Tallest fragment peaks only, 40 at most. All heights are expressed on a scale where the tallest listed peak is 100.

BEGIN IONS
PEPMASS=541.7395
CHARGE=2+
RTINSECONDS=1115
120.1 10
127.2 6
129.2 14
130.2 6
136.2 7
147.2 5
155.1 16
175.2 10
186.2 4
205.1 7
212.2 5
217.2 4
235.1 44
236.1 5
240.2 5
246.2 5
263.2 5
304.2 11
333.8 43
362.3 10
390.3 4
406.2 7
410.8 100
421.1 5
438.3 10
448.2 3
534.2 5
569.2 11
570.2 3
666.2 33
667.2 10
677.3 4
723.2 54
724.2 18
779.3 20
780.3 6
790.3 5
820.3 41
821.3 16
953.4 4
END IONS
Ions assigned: {"y1": 175.2, "y2": 246.2, "y3": 406.2, "y4": 569.2, "y5": 666.2, "y5(2+)": 333.8, "y6": 723.2, "y6(2+)": 362.3, "y7": 820.3, "y7(2+)": 410.8, "b2": 263.2, "b6": 677.3, "a2": 235.1, "imm(F)": 120.1, "imm(Y)": 136.2, "y4+i": 570.2, "y5+i": 667.2, "y6+i": 724.2, "y7+i": 821.3}
Call: DFPGPYC(cam)AR
Confidence: near certain, 99%
Formula: C48H67N13O14S; Theoretical neutral mass: 1081.4651 Da; Mass error: -0.6 ppm; Intensity explained: 74%; Source protein: RE01730p (Swim, Q7JWQ7); Location: 30-38; Protein's organism: Drosophila melanogaster; Observed mass: 1081.464 Da; Residues whose order the peaks leave open: D1-F2

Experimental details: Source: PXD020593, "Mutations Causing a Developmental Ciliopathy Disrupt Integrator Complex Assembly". Species in the dataset: Drosophila melanogaster and Homo sapiens. The sample: strain: S2. Digestion enzyme: trypsin. For these measurements the instrument was Orbitrap Fusion. Fragments were measured at unit resolution, so match them within 0.5 m/z.